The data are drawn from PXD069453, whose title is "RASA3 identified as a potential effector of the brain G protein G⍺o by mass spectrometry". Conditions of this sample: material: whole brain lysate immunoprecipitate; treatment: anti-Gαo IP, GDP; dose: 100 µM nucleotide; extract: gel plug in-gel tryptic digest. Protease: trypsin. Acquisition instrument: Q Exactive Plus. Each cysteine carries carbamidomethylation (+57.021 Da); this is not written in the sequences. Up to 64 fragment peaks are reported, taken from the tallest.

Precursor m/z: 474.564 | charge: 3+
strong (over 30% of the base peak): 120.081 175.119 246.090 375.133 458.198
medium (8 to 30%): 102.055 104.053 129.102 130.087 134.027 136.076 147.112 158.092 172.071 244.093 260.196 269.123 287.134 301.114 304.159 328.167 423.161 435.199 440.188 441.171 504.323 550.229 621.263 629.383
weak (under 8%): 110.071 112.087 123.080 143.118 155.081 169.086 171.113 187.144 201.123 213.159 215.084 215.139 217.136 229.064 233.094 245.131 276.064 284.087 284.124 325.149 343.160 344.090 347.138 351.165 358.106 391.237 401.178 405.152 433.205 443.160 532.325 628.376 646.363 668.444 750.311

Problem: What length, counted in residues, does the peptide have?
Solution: 12 residues in total.

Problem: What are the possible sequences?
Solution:
1. MTIVNLEADMER - firm

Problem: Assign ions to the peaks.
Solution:
102.055	imm. E
104.053	imm. M
112.087	imm. R-NH3
158.092	y1-NH3
175.119	y1
215.084	b2-H2O
233.094	b2
287.134	y2-NH3
304.159	y2
328.167	b3-H2O
435.199	y3
550.229	y4
621.263	y5
750.311	y6

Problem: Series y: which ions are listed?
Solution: y1, y2, y3, y4, y5 and y6.